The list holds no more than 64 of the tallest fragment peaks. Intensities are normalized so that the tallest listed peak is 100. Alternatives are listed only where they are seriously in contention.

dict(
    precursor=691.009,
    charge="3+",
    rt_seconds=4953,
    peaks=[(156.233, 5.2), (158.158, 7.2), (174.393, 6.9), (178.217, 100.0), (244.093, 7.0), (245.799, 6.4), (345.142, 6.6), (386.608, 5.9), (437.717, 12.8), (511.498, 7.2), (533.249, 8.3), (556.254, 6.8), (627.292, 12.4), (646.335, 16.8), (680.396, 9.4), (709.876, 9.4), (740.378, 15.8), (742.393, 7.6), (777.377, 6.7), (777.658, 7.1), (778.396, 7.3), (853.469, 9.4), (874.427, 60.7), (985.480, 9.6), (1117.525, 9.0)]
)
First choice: [Gln->pyro-Glu]-QAMK[GG]AILTDQPMIC[Carbamidomethyl]TPR [99%]
Modifications: cyclisation to pyroglutamate on the N-terminus, a diglycine remnant of ubiquitin on K4 and carbamidomethylation on C14 | Formula: C87H147N25O27S3 | Theoretical neutral mass: 2070.0060 Da | Explained intensity: 48% | Bonds covered: 9 of 16 | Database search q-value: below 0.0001 | Protein: Retinol dehydrogenase 10 (RDH10, Q8IZV5) | Location: 275-291 | Species: Homo sapiens | Measured neutral mass: 2070.005 Da | Residues the ladder does not order: Q1-K4, D9-Q10, C14-R17
Matched peaks: 533.249 (y4), 646.335 (y5), 777.377 (y6), 874.427 (y7), 437.717 (y7^2), 1117.525 (y9), 556.254 (b4), 627.292 (b5), 740.378 (b6), 853.469 (b7), 244.093 (DQ internal), 345.142 (TDQ internal)

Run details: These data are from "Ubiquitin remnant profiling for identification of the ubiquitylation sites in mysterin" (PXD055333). Material from Homo sapiens was analysed. The sample: strain: HEK293T; material: cells; genotype: mysterin RING finger mutant (H4014N) overexpression; extract: K-ε-GG ubiquitin remnant peptide enrichment. Peptides were produced with trypsin as the protease. Instrument and fragmentation method: Orbitrap Fusion Lumos, HCD.